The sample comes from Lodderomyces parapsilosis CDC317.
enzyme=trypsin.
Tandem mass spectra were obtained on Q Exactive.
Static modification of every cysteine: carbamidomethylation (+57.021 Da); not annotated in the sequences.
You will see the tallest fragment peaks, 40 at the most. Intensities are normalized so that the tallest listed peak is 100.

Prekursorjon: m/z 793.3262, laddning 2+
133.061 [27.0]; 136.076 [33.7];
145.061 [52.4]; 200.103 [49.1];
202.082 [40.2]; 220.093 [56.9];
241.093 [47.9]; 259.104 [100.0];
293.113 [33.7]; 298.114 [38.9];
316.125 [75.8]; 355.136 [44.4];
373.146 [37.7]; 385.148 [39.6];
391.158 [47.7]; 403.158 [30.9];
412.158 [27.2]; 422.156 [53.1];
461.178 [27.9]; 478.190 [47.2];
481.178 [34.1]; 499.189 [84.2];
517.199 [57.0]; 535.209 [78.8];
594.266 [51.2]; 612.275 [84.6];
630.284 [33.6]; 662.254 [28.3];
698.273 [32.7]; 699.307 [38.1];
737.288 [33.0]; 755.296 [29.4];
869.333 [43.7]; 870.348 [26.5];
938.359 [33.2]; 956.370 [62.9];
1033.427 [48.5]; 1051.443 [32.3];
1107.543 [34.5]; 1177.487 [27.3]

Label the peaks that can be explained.
mz,ion
133.061,y_2
220.093,y_3
391.158,y_6
478.190,y_7
535.209,y_8
698.273,y_9
755.296,y_10
869.333,y_12
956.370,y_13
202.082,b_3
259.104,b_4
316.125,b_5
373.146,b_6
517.199,b_8
630.284,b_9
1051.443,b_14
737.288,y_10-H2O
938.359,y_13-H2O
241.093,b_4-H2O
298.114,b_5-H2O
355.136,b_6-H2O
412.158,b_7-H2O
499.189,b_8-H2O
612.275,b_9-H2O
699.307,b_10-H2O
1033.427,b_14-H2O
1177.487,b_16-H2O
145.061,int(GS)
136.076,Imm-Y

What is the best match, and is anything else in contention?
{"GGSGGGGSISGGGYGSGGGSGG": "99%"}

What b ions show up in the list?
b3, b4, b5, b6, b8, b9 and b14.

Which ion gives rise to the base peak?
Identity of m/z 259.104: b_4 - the first 4 residues (GGSG), charge 1+.

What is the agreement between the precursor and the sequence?
Theoretical m/z 793.3273; mass error -1.4 ppm.